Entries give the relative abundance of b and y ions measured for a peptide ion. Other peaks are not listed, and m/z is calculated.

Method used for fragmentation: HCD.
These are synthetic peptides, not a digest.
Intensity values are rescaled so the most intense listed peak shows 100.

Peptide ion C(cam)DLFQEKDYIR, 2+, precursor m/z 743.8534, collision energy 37
175.119 | 31 <y1>
276.065 | 100 <b2>
288.203 | 6 <y2>
389.149 | 48 <b3>
451.266 | 41 <y3>
476.248 | 2 <y7^2>
536.217 | 3 <b4>
549.783 | 5 <y8^2>
566.293 | 18 <y4>
606.325 | 5 <y9^2>
694.388 | 26 <y5>
823.431 | 32 <y6>
951.489 | 38 <y7>
1098.558 | 41 <y8>
1211.642 | 11 <y9>

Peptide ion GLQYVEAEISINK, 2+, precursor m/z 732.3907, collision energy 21
147.113 | 5 <y1>
171.113 | 17 <b2>
261.156 | 23 <y2>
299.171 | 63 <b3>
374.240 | 15 <y3>
461.272 | 50 <y4>
462.235 | 30 <b4>
501.777 | 1 <y9^2>
561.303 | 47 <b5>
574.356 | 16 <y5>
583.309 | 2 <y10^2>
647.338 | 47 <y11^2>
690.346 | 17 <b6>
703.398 | 20 <y6>
703.880 | 2 <y12^2>
761.383 | 12 <b7>
774.436 | 39 <y7>
890.425 | 14 <b8>
903.478 | 100 <y8>
1002.547 | 57 <y9>
1090.542 | 7 <b10>
1165.610 | 70 <y10>
1203.626 | 1 <b11>
1293.668 | 6 <y11>
1317.668 | 2 <b12>

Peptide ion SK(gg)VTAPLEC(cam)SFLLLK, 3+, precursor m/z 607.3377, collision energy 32
147.113 | 12 <y1>
260.197 | 13 <y2>
330.177 | 6 <b2>
349.695 | 14 <b6^2>
373.281 | 14 <y3>
429.246 | 8 <b3>
440.752 | 6 <y7^2>
470.759 | 2 <b8^2>
486.365 | 10 <y4>
505.273 | 1 <y8^2>
530.293 | 5 <b4>
601.330 | 100 <b5>
610.341 | 19 <y10^2>
633.433 | 12 <y5>
645.860 | 2 <y11^2>
698.383 | 9 <b6>
720.465 | 28 <y6>
811.467 | 18 <b7>
880.496 | 42 <y7>
940.510 | 6 <b8>
1009.539 | 35 <y8>
1122.623 | 8 <y9>
1219.676 | 3 <y10>

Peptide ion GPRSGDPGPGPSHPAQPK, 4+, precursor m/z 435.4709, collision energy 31
147.113 | 5 <y1>
155.081 | 15 <b2>
244.166 | 33 <y2>
270.661 | 15 <y5^2>
285.635 | 9 <b6^2>
311.183 | 3 <b3>
334.162 | 16 <b7^2>
339.190 | 28 <y6^2>
362.672 | 32 <b8^2>
372.224 | 2 <y3>
382.706 | 3 <y7^2>
390.540 | 8 <y12^3>
398.215 | 2 <b4>
431.233 | 20 <y8^2>
443.261 | 5 <y4>
455.236 | 8 <b5>
459.743 | 35 <y9^2>
508.270 | 58 <y10^2>
536.780 | 24 <y11^2>
540.314 | 44 <y5>
570.263 | 100 <b6>
585.307 | 5 <y12^2>
677.373 | 5 <y6>
724.337 | 24 <b8>
764.405 | 5 <y7>
861.458 | 5 <y8>
918.479 | 9 <y9>

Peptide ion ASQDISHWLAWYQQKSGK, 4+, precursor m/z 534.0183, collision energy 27
147.113 | 10 <y1>
159.076 | 37 <b2>
183.111 | 3 <y5^3>
204.134 | 5 <y2>
291.166 | 8 <y3>
402.162 | 3 <b4>
419.261 | 5 <y4>
419.725 | 16 <y7^2>
511.265 | 8 <y12^3>
512.764 | 21 <y8^2>
540.276 | 29 <y13^3>
547.320 | 10 <y5>
548.283 | 32 <y9^2>
555.272 | 3 <b10^2>
577.970 | 21 <y14^3>
604.825 | 13 <y10^2>
616.313 | 100 <y15^3>
648.312 | 3 <b11^2>
658.999 | 50 <y16^3>
662.987 | 3 <b17^3>
675.378 | 21 <y6>
688.010 | 82 <y17^3>
697.864 | 23 <y11^2>
766.394 | 8 <y12^2>
809.910 | 21 <y13^2>
838.442 | 19 <y7>
866.452 | 16 <y14^2>
923.965 | 23 <y15^2>
1024.521 | 5 <y8>
1038.500 | 3 <b9>
1095.558 | 5 <y9>

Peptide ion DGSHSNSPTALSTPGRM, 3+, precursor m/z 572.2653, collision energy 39
150.058 | 27 <y1>
173.056 | 1 <b2>
230.620 | 23 <y4^2>
306.159 | 2 <y2>
343.130 | 6 <b7^2>
363.181 | 11 <y3>
391.657 | 4 <b8^2>
397.147 | 10 <b4>
442.181 | 8 <b9^2>
460.234 | 92 <y4>
477.699 | 3 <b10^2>
484.179 | 11 <b5>
561.281 | 34 <y5>
598.222 | 11 <b6>
648.313 | 100 <y6>
685.254 | 61 <b7>
761.397 | 27 <y7>
832.435 | 21 <y8>
883.354 | 12 <b9>
933.482 | 4 <y9>
954.391 | 17 <b10>